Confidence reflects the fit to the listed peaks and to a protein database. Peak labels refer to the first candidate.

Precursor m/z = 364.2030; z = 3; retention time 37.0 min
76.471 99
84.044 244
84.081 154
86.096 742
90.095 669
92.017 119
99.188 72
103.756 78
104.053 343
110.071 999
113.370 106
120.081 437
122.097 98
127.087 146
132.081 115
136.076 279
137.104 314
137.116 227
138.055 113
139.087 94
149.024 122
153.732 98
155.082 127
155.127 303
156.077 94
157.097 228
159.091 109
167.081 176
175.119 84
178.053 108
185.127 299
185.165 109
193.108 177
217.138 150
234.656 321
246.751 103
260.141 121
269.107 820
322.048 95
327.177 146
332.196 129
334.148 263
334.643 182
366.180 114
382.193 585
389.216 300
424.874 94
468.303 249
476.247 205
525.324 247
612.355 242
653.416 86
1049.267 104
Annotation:
- y1 +K(+8), 155.13
- y3 +FR(+10), 468.30
- y3^2+, 234.66
- y4 +G, 525.32
- y5 +S, 612.36
- b2 +HM, 269.11
- b3 +L, 382.19
- y1-H2O, 137.12
- imm(L/I), 86.10
- imm(M), 104.05
- imm(H), 110.07
- imm(F), 120.08
Candidates, best first: {"HMLPSGFR(+10)K(+8)": "99%"}
PTMs: a heavy SILAC label on R8 and a heavy SILAC label on K9; Monoisotopic mass: 1089.5872 Da; Mass error: -0.1 ppm; Intensity explained: 46%; Bond coverage: 6 of 8; Taxon: Homo sapiens; Order taken from the database: H1-M2, F7-R8

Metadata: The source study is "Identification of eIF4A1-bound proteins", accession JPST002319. Taxon: Homo sapiens. Conditions of this sample: strain: HEK293; material: cells; extract: streptavidin pulldown; silac mix: light naive cells vs heavy SBP-tagged eIF4A1-expressing cells. Digestion enzyme: trypsin. The instrument was Q Exactive.